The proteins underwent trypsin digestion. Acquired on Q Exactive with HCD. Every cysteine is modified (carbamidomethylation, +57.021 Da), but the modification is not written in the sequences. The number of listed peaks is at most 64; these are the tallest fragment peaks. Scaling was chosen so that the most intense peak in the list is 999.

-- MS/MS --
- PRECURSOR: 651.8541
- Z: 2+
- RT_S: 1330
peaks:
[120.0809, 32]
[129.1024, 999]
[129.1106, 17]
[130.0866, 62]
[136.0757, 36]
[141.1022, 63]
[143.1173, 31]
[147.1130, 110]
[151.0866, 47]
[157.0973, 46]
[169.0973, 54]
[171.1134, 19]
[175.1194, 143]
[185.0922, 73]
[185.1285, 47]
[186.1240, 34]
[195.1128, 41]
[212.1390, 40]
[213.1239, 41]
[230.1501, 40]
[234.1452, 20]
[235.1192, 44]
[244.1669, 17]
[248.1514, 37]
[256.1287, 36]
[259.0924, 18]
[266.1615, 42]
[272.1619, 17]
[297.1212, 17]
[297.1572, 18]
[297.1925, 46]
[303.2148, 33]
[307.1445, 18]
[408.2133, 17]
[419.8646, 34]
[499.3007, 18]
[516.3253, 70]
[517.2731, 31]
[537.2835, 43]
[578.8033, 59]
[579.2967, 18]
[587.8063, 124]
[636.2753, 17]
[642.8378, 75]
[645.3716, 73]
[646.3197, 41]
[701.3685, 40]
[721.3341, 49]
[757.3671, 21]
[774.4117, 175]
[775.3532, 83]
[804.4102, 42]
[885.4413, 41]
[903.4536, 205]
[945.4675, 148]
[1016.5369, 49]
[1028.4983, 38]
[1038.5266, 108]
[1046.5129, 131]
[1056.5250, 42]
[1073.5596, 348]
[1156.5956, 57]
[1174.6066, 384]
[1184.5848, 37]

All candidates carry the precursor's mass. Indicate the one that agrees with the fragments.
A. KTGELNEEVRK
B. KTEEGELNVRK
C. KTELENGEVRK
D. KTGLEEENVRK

Candidate D.

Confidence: firm, 99%
Ions assigned: 147.1130 = y1 | 303.2148 = y2 | 516.3253 = y4 | 645.3716 = y5 | 774.4117 = y6 | 903.4536 = y7 | 1016.5369 = y8 | 1073.5596 = y9 | 537.2835 = y9++ | 1174.6066 = y10 | 587.8063 = y10++ | 230.1501 = b2 | 1156.5956 = b10 | 578.8033 = b10++ | 129.1024 = y1-H2O | 130.0866 = y1-NH3 | 499.3007 = y4-NH3 | 885.4413 = y7-H2O | 1056.5250 = y9-NH3 | 579.2967 = y10-NH3++ | 212.1390 = b2-H2O | 213.1239 = b2-NH3 | 143.1173 = internal GL-CO | 171.1134 = internal GL | 259.0924 = internal EE | 272.1619 = internal TGL